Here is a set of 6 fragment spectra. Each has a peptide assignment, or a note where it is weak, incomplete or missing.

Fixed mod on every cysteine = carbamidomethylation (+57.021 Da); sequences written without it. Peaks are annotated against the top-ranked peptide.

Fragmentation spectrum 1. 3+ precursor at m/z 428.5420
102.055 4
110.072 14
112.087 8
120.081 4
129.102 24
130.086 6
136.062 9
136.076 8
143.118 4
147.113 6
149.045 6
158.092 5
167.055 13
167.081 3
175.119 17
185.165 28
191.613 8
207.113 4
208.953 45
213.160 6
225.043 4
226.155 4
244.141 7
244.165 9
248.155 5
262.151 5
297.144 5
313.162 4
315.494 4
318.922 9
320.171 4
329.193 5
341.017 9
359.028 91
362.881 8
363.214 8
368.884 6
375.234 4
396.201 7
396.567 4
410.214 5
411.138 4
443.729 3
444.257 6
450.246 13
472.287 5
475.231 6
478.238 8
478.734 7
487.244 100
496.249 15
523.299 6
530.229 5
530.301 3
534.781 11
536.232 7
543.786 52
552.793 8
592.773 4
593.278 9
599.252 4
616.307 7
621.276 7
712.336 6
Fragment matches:
175.119,y_1 +R
262.151,y_2 +S
375.234,y_3 +L
536.232,y_9²⁺
592.773,y_10²⁺ +L
213.160,b_2 +VL
158.092,y_1-NH3
244.141,y_2-H2O
444.257,y_4-H3PO4
616.307,y_6-H3PO4
443.729,y_8-H3PO4²⁺
487.244,y_9-H3PO4²⁺
543.786,y_10-H3PO4²⁺
185.165,a_2
112.087,immonium R-NH3
Possible peptides:
1. VLSNRGDS(ph)LSR	very likely
Theoretical neutral mass: 1282.6031 Da; Precursor error: +0.8 ppm; Stretches of unproven order: S3-S8

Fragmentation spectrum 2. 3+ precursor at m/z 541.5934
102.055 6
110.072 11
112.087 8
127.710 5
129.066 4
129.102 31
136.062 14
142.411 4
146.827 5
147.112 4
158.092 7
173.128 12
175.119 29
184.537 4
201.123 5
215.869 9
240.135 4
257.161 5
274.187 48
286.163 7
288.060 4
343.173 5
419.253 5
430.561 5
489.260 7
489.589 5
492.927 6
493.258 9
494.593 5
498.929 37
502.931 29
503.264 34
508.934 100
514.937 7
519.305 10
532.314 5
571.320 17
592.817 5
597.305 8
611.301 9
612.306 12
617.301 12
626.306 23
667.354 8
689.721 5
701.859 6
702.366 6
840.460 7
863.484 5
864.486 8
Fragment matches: nothing assigned
Possible peptides: unidentified

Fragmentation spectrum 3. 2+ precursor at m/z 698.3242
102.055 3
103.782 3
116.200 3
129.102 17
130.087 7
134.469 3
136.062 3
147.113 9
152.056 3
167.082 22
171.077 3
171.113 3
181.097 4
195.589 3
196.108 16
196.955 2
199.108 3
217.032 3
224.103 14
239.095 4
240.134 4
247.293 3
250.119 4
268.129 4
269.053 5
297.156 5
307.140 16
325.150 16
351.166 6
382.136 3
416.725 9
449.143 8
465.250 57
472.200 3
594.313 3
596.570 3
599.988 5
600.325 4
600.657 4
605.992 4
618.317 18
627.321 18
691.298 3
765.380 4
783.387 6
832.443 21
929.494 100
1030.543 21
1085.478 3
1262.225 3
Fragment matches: nothing assigned
Possible peptides: no peptide assigned

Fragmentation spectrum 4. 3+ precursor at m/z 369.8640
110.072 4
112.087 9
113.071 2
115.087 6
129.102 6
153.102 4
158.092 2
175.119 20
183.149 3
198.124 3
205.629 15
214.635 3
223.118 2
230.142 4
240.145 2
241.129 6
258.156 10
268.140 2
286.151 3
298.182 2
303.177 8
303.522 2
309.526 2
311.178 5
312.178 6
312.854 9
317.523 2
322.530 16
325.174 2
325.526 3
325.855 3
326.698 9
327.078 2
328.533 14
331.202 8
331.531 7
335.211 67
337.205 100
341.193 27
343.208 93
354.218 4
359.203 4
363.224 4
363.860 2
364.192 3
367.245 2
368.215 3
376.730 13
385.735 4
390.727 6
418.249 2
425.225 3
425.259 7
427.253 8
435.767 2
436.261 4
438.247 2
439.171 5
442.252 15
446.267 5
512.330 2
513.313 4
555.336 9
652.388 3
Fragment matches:
175.119,y_1 +R
303.177,y_2 +Q
230.142,y_3²⁺ +R
335.211,y_5²⁺ +PL
258.156,b_2 +TR
439.171,b_3 +T(ph)
158.092,y_1-NH3
286.151,y_2-NH3
442.252,y_3-NH3
555.336,y_4-NH3
652.388,y_5-NH3
326.698,y_5-NH3²⁺
376.730,y_6-H3PO4²⁺
240.145,b_2-H2O
241.129,b_2-NH3
341.193,b_3-H3PO4
438.247,b_4-H3PO4
354.218,b_6-H3PO4²⁺
418.249,b_7-H3PO4²⁺
337.205,p-H3PO4³⁺
363.860,p-H2O³⁺
364.192,p-NH3³⁺
367.245,internal PLR
112.087,immonium R-NH3
Possible peptides:
1. TRT(ph)PLRQR	near certain
Theoretical neutral mass: 1106.5710 Da; Precursor error: -0.7 ppm; Stretches of unproven order: T1-R2, P4-L5

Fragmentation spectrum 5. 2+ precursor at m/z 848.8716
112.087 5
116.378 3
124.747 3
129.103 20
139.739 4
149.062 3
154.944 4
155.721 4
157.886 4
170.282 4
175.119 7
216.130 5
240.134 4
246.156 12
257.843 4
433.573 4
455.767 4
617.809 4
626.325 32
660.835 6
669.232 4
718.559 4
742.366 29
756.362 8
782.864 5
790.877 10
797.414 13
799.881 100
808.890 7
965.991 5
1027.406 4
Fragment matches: nothing assigned
Possible peptides: unidentified

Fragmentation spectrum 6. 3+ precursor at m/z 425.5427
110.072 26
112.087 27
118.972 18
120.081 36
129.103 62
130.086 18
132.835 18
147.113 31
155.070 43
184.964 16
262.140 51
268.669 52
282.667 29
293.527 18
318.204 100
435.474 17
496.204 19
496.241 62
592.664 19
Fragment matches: nothing assigned
Possible peptides: unassigned

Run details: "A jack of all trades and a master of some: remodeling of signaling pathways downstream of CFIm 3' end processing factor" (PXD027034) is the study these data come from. Biological source: Homo sapiens. Mass spectrometer used: Q Exactive HF.